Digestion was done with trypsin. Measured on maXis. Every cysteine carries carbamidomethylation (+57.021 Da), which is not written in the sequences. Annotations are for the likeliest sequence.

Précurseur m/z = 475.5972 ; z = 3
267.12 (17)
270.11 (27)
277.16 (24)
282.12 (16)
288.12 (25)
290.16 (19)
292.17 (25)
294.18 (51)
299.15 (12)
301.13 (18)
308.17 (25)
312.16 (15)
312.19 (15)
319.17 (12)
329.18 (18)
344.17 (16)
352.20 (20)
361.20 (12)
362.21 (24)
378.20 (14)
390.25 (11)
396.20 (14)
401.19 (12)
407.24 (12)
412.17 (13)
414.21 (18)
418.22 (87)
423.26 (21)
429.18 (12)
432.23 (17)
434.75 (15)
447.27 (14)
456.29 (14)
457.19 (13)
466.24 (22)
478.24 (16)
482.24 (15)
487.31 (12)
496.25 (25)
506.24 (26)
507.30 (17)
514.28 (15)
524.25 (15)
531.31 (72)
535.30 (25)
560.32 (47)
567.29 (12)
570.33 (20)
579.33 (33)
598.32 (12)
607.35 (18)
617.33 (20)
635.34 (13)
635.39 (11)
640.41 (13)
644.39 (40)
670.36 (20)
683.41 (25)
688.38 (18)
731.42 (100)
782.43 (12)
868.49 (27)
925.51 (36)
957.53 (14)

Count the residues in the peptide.
13 residues in total.

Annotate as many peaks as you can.
361.20 (y(2) +WR) | 418.22 (y(3) +G) | 531.31 (y(4) +L) | 644.39 (y(5) +I) | 731.42 (y(6) +S) | 868.49 (y(7) +H) | 434.75 (y(7)(2+)) | 925.51 (y(8) +G) | 344.17 (y(2)-NH3) | 401.19 (y(3)-NH3) | 514.28 (y(4)-NH3) | 270.11 (internal-AES-H2O) | 282.12 (internal-GHS) | 288.12 (internal-AES) | 308.17 (internal-LGH)

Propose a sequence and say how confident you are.
VAESLGHSILGWR - very high